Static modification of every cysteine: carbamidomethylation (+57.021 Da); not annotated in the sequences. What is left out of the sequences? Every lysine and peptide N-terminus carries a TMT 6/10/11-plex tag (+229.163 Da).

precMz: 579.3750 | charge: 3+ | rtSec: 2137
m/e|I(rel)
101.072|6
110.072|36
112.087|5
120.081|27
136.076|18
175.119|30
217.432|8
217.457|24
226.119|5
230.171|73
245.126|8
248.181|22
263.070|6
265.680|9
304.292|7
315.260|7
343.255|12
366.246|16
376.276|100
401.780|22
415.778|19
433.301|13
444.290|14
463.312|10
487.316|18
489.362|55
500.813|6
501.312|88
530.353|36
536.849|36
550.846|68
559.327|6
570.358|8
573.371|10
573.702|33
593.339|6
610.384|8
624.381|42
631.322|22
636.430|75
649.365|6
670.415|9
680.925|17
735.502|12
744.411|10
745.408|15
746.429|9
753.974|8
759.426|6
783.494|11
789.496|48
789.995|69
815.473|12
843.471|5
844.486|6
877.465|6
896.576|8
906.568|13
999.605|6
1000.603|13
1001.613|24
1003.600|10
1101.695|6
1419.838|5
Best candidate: KSGVGNVFIK
Estimated probability: 99%
Modifications: only the fixed ones; Error: +3.9 ppm; Matched intensity: 51%; Neutral mass: 1735.103 Da; Order not shown by the fragments: K1-G3
Assigned peaks: Imm-F (120.081) | cleaved tag (230.171) | b3 2+ (366.246) | y1 (376.276) | b4 2+ (415.778) | b5 2+ (444.290) | y2 (489.362) | b6 2+ (501.312) | b7 2+ (550.846) | prec-H2O 3+ (573.371) | prec-NH3 3+ (573.702) | b8 2+ (624.381) | y3 (636.430) | b9 2+ (680.925) | y4 (735.502) | y6 (906.568) | b6 (1001.613)

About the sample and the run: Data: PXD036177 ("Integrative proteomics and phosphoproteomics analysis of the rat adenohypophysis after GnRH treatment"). The material is from Rattus norvegicus. Sample details: material: adenohypophysis; multiplexed conditions: negative control and GnRH (gonadorelin) treated. Enzyme used for proteolysis: trypsin. Instrument: Q Exactive HF; fragmentation: HCD.